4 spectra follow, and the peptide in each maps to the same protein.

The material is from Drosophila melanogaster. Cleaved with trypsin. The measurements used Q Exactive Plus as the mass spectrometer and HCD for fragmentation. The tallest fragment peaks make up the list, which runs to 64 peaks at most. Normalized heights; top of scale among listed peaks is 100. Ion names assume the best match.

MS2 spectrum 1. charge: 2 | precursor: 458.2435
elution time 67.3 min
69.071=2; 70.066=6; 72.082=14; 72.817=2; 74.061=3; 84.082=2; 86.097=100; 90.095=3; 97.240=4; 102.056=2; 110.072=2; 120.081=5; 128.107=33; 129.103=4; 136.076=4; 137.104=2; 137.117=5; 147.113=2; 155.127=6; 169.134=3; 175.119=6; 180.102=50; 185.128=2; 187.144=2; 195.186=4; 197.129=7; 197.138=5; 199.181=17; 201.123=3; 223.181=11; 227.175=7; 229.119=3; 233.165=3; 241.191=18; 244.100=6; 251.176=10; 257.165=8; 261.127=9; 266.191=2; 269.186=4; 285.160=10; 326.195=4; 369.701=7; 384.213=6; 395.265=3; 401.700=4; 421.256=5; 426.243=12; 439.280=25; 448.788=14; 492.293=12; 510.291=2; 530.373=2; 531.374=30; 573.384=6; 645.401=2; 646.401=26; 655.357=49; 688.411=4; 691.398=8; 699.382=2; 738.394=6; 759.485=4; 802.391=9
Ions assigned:
| m/z | ion |
|---|---|
| 175.119 | y1 |
| 421.256 | y3 |
| 492.293 | y4 |
| 655.357 | y5 |
| 802.391 | y6 |
| 401.700 | y6^2 |
| 261.127 | b2 |
| 738.394 | y6-64 |
| 369.701 | y6-64^2 |
| 197.129 | b2-64 |
| 426.243 | precursor-64^2 |
| 72.082 | Imm-V |
| 86.097 | Imm-L/I |
| 120.081 | Imm-F |
| 136.076 | Imm-Y |
Leading candidate: IM(+15.99)YAFVR (0.99)

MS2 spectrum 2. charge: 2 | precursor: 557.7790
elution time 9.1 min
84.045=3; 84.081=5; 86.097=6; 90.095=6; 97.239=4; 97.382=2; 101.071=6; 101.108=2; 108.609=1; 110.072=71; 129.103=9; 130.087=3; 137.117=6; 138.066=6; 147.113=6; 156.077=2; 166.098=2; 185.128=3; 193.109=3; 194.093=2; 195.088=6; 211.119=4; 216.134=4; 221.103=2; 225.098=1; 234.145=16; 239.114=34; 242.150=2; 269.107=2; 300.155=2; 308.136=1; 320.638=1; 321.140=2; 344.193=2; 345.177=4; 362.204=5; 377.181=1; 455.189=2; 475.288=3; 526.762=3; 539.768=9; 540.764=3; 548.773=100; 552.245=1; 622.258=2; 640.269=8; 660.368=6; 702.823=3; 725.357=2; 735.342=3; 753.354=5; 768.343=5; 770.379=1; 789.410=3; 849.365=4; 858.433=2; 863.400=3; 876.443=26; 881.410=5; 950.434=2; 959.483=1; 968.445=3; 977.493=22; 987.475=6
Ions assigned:
| m/z | ion |
|---|---|
| 147.113 | y1 |
| 234.145 | y2 |
| 362.204 | y3 |
| 475.288 | y4 |
| 660.368 | y6 |
| 789.410 | y7 |
| 876.443 | y8 |
| 977.493 | y9 |
| 239.114 | b2 |
| 455.189 | b4 |
| 640.269 | b6 |
| 320.638 | b6^2 |
| 753.354 | b7 |
| 377.181 | b7^2 |
| 881.410 | b8 |
| 968.445 | b9 |
| 129.103 | y1-18 |
| 130.087 | y1-17 |
| 216.134 | y2-18 |
| 344.193 | y3-18 |
| 345.177 | y3-17 |
| 858.433 | y8-18 |
| 959.483 | y9-18 |
| 221.103 | b2-18 |
| 308.136 | b3-18 |
| 622.258 | b6-18 |
| 735.342 | b7-18 |
| 863.400 | b8-18 |
| 950.434 | b9-18 |
| 211.119 | a2 |
| 725.357 | a7 |
| 548.773 | precursor-18^2 |
| 242.150 | int. QL |
| 84.045 | Imm-E-18 |
| 84.081 | Imm-K-17 |
| 86.097 | Imm-L/I |
| 101.071 | Imm-Q |
| 101.108 | Imm-K |
| 110.072 | Imm-H |
Leading candidate: HTSEGQLQSK (0.99)

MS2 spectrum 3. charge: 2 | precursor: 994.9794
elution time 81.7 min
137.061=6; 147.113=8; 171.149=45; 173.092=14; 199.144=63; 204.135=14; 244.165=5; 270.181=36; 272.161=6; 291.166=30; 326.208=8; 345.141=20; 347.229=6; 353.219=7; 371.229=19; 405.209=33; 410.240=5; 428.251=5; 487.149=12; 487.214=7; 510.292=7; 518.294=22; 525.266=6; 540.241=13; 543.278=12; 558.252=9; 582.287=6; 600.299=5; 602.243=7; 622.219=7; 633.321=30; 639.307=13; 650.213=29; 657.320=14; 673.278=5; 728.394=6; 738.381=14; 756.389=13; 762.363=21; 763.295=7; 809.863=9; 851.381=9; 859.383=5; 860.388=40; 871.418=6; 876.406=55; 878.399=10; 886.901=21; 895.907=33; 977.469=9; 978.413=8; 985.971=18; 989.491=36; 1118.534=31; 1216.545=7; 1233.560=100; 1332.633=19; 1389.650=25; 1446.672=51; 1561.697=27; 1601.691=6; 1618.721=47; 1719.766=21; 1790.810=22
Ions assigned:
| m/z | ion |
|---|---|
| 147.113 | y1 |
| 204.135 | y2 |
| 291.166 | y3 |
| 405.209 | y4 |
| 518.294 | y5 |
| 633.321 | y6 |
| 762.363 | y7 |
| 876.406 | y8 |
| 989.491 | y9 |
| 1118.534 | y10 |
| 1233.560 | y11 |
| 1332.633 | y12 |
| 1389.650 | y13 |
| 1446.672 | y14 |
| 1561.697 | y15 |
| 1618.721 | y16 |
| 809.863 | y16^2 |
| 1719.766 | y17 |
| 860.388 | y17^2 |
| 1790.810 | y18 |
| 895.907 | y18^2 |
| 199.144 | b2 |
| 270.181 | b3 |
| 371.229 | b4 |
| 428.251 | b5 |
| 543.278 | b6 |
| 600.299 | b7 |
| 657.320 | b8 |
| 756.389 | b9 |
| 871.418 | b10 |
| 859.383 | y8-17 |
| 1216.545 | y11-17 |
| 1601.691 | y16-17 |
| 851.381 | y17-18^2 |
| 886.901 | y18-18^2 |
| 353.219 | b4-18 |
| 410.240 | b5-18 |
| 525.266 | b6-18 |
| 582.287 | b7-18 |
| 639.307 | b8-18 |
| 738.381 | b9-18 |
| 171.149 | a2 |
| 728.394 | a9 |
| 985.971 | precursor-18^2 |
| 173.092 | int. AT |
| 272.161 | int. VAT |
| 345.141 | int. ATGD |
Leading candidate: VVATGDGGVDELNEDLNSGK (0.99)

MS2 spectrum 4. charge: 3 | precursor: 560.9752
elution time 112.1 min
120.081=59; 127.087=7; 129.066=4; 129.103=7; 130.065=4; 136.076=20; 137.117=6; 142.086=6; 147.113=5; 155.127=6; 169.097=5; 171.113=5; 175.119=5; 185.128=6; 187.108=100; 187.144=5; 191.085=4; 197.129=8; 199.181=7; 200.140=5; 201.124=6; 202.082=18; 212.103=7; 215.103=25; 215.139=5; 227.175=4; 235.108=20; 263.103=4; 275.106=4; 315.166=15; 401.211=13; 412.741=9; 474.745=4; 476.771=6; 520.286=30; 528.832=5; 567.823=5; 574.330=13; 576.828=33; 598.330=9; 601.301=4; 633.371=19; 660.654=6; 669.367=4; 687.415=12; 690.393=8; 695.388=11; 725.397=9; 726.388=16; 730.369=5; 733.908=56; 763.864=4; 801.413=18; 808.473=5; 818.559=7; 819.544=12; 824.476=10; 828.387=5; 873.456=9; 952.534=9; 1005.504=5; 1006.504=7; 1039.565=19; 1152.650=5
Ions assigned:
| m/z | ion |
|---|---|
| 175.119 | y1 |
| 574.330 | y5 |
| 687.415 | y6 |
| 824.476 | y7 |
| 412.741 | y7^2 |
| 952.534 | y9 |
| 476.771 | y9^2 |
| 1039.565 | y10 |
| 520.286 | y10^2 |
| 1152.650 | y11 |
| 576.828 | y11^2 |
| 633.371 | y12^2 |
| 690.393 | y13^2 |
| 733.908 | y14^2 |
| 215.103 | b2 |
| 567.823 | y11-18^2 |
| 725.397 | y14-17^2 |
| 187.108 | a2 |
| 129.066 | int. GA |
| 187.144 | int. LT-28 |
| 197.129 | int. LT-18 |
| 199.181 | int. LL-28 |
| 201.124 | int. LS |
| 202.082 | int. SN |
| 215.139 | int. LT |
| 227.175 | int. LL |
| 315.166 | int. SNL |
Leading candidate: DVSNLLSGAHLTINAR (0.99)

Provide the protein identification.
Drebrin-like protein (Abp1, Q9VU84).

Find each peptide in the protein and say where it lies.
VVATGDGGVDELNEDLNSGK (42-61), IMYAFVR (62-68), DVSNLLSGAHLTINAR (103-118), HTSEGQLQSK (286-295).

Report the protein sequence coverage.
10%, that is 53 of 531 residues.